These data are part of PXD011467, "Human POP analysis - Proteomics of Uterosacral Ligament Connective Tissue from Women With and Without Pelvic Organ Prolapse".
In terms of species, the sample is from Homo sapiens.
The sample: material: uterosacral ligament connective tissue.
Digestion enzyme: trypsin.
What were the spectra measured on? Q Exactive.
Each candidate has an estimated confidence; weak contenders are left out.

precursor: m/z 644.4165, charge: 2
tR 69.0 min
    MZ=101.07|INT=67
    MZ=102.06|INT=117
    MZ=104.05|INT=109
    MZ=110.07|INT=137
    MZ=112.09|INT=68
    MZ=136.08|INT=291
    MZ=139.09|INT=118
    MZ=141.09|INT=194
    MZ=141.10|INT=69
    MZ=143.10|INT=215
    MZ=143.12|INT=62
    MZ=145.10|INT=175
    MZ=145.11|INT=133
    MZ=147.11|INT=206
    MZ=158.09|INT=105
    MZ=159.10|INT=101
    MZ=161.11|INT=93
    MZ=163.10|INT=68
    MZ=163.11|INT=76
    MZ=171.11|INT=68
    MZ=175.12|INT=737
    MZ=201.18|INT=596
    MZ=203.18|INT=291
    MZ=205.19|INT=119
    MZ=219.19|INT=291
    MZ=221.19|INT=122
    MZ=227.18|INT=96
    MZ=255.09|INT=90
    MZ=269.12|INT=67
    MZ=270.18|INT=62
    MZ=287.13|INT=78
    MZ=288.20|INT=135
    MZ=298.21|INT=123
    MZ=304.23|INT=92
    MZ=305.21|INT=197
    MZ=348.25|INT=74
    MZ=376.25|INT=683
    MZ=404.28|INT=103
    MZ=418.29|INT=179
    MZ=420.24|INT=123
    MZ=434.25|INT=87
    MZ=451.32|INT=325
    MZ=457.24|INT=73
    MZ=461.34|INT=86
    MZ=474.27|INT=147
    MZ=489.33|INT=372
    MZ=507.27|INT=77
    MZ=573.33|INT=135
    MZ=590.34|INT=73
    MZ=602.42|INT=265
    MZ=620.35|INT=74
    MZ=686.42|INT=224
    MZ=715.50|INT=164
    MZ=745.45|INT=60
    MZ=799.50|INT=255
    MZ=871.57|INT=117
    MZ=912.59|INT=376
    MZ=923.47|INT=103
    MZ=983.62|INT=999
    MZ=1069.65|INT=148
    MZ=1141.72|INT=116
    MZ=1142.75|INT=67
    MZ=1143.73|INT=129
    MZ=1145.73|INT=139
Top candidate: (+304.21)-ALILVGLER (prob. 0.99)
Mass error: -3.4 ppm; Matched intensity: 35%; Bond coverage: 6 of 8; Protein: Collagen alpha-3(VI) chain (COL6A3, P12111); Organism: Homo sapiens; Precursor neutral mass: 1286.818 Da; Order not shown by the fragments: G6-E8
Peaks accounted for:
- 175.12: y_1
- 376.25: b_1
- 912.59: y_8
- 489.33: b_2
- 602.42: b_3
- 799.50: y_7
- 686.42: y_6
- 715.50: b_4
- 474.27: y_4
- 573.33: y_5
- 102.06: immonium E
- 158.09: y_1-NH3
- 461.34: a_2
- 287.13: y_2-NH3
- 348.25: a_1
- 457.24: y_4-NH3
- 112.09: immonium R-NH3
- 270.18: internal LVG